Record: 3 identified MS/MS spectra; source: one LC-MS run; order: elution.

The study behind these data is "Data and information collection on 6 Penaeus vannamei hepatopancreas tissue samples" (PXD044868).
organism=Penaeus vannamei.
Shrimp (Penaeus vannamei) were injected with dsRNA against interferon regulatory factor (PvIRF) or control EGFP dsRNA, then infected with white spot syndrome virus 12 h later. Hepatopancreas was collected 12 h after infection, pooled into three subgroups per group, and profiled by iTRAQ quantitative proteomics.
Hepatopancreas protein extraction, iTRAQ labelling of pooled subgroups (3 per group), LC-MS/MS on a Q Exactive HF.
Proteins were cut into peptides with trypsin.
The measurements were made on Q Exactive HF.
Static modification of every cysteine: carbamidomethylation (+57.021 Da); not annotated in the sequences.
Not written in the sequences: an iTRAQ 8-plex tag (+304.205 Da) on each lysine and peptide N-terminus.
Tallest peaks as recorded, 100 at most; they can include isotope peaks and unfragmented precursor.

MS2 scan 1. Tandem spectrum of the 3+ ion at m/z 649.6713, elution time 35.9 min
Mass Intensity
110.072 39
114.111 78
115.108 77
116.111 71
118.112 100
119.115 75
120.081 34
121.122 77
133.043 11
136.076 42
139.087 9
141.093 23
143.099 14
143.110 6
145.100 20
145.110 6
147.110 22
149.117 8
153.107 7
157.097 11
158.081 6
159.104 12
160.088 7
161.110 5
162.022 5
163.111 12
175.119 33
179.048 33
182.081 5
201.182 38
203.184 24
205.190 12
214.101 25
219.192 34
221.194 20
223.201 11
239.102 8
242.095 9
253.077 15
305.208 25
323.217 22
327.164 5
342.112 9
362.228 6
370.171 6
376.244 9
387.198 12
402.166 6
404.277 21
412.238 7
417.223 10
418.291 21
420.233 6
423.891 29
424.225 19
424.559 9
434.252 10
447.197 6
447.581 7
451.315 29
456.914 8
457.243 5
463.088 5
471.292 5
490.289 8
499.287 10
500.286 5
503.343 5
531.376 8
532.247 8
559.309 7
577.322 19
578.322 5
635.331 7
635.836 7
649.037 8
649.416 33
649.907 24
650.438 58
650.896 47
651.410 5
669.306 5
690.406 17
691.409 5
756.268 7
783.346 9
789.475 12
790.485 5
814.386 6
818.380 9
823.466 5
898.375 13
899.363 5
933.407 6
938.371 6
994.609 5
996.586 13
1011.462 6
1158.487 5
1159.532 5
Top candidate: ANSLVFIDNHDNQR
P(correct): 99%
Modifications: only the fixed ones; Observed mass: 1945.992 Da
Fragment ions:
imm(H): 110.072
tag reporter: 114.111
tag reporter: 115.108
tag reporter: 116.111
tag reporter: 118.112
tag reporter: 119.115
tag reporter: 121.122
y1+: 175.119
b1+: 376.244
y3+: 417.223
b2+: 490.289
y4+: 532.247
b3-H2O+: 559.309
b3+: 577.322
b3+ iso1: 578.322
y5+: 669.306
b4+: 690.406
b4+ iso1: 691.409
y6+: 783.346
b5+: 789.475
b5+ iso1: 790.485
y7+: 898.375
y8+: 1011.462

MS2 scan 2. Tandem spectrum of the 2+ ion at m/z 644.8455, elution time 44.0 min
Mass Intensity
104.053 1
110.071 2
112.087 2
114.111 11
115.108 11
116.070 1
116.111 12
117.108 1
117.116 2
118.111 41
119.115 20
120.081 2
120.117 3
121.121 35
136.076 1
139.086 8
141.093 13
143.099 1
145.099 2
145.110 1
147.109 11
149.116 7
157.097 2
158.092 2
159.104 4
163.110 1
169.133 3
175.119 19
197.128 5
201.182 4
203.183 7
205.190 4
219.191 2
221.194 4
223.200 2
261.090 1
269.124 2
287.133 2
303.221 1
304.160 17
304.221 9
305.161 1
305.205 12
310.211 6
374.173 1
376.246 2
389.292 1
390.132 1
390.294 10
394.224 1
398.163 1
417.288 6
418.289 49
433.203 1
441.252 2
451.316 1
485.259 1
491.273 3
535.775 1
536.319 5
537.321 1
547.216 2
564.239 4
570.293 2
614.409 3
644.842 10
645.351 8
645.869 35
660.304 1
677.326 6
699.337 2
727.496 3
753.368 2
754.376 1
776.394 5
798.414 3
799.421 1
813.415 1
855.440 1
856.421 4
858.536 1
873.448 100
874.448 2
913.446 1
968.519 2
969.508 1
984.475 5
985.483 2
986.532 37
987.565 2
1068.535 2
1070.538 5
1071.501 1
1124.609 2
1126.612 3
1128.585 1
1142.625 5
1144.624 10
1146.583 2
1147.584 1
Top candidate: ADFDLTFR
P(correct): 90%
Modifications: only the fixed ones; Observed mass: 1287.676 Da
Fragment ions:
imm(R-NH3): 112.087
tag reporter: 114.111
tag reporter: 115.108
tag reporter: 116.111
tag reporter: 117.108
tag reporter: 117.116
tag reporter: 118.111
tag reporter: 119.115
tag reporter: 120.117
tag reporter: 121.121
y1-NH3+: 158.092
y1+: 175.119
b1+: 376.246
b2+: 491.273
y4+: 536.319
y4+ iso1: 537.321
precursor++: 644.842
b4+: 753.368
b4+ iso1: 754.376
y6+: 798.414
y6+ iso1: 799.421
y7+: 913.446

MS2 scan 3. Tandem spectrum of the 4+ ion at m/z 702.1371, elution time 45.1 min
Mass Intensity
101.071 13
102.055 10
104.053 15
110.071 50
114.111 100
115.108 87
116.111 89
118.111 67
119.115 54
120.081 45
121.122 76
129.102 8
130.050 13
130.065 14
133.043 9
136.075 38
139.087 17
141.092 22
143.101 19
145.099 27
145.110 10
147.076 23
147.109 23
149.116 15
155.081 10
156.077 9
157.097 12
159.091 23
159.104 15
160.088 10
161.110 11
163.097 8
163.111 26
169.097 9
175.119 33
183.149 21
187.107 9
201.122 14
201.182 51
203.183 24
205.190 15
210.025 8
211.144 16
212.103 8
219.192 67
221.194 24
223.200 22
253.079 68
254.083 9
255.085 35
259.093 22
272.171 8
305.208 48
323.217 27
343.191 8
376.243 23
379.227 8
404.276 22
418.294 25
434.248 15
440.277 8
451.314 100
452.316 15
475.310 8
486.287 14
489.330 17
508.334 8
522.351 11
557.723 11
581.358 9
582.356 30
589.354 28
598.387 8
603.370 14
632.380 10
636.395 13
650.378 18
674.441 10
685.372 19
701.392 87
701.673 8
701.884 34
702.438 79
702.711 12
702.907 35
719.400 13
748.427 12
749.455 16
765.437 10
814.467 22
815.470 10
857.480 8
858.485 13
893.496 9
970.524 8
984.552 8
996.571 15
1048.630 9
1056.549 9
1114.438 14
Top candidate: ALGGPGGLSLVDVNDSGVQENAK
P(correct): 99%
Modifications: only the fixed ones; From protein: Putative cysteine proteinase (C7M84_013855, A0A3R7QHX6); Location: 810-832; Protein's organism: Penaeus vannamei; Observed mass: 2804.519 Da
Fragment ions:
imm(Q): 101.071
imm(E): 102.055
tag reporter: 114.111
tag reporter: 115.108
tag reporter: 116.111
tag reporter: 118.111
tag reporter: 119.115
tag reporter: 121.122
cleaved tag: 305.208
b1+: 376.243
y1+: 451.314
y1+ iso1: 452.316
b2+: 489.330
y2+: 522.351
b4+: 603.370
y3+: 636.395
y4+: 765.437
b7+: 814.467
b7+ iso1: 815.470
y5+: 893.496
b9-H2O+: 996.571